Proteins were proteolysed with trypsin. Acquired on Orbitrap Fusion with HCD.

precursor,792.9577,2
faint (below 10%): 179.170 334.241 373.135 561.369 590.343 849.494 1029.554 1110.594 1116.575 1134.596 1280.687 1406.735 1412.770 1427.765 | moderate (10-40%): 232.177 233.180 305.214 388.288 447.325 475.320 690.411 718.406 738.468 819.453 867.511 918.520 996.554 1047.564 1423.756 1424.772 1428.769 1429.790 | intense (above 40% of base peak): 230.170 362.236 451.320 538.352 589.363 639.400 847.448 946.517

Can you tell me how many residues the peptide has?
Length: 9 residues.

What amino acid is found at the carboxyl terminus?
Lysine, K.

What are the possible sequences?
[TMTpro]-GLNEEVTSK[TMTpro] (confidence 99%)

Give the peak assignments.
{"305.214": "cleaved tag", "334.241": "a1", "362.236": "b1", "373.135": "int NEE", "447.325": "a2", "451.320": "y1", "475.320": "b2", "538.352": "y2", "561.369": "a3", "589.363": "b3", "639.400": "y3", "690.411": "a4", "718.406": "b4", "738.468": "y4", "819.453": "a5", "847.448": "b5", "849.494": "y5-H2O", "867.511": "y5", "918.520": "a6", "946.517": "b6", "996.554": "y6", "1029.554": "b7-H2O", "1047.564": "b7", "1110.594": "y7", "1134.596": "b8"}